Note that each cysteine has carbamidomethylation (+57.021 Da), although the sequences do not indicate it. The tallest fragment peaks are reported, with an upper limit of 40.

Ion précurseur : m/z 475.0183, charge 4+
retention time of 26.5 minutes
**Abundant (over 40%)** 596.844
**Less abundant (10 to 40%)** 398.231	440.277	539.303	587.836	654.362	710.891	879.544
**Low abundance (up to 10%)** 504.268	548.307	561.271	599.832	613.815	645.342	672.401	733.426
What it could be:
* ILSYLDPSEPKHEKLK 0.90
Modified residues: none; Formula: C87H141N21O26; Error: +4.4 ppm; Explained intensity: 89%; Cleavages seen: 5 of 15; Order not fixed by the main ion series: I1-Y4, S8-E9, P10-K16
Fragment annotation:
398.231 → y10^3
440.277 → y7^2
539.303 → y9-H2O^2
548.307 → y9^2
587.836 → y10-H2O^2
596.844 → y10^2
613.815 → b11-NH3^2
645.342 → y11-H2O^2
654.362 → y11^2
710.891 → y12^2
879.544 → y7

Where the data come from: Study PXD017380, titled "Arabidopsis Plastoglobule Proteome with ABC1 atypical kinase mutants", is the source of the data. Sample organism: Arabidopsis thaliana. Experimental condition: strain: Col-0; time: 2.5 weeks growth; medium: soil, 16 hour photoperiod. The digest was prepared with trypsin. Mass spectrometer used: Q Exactive.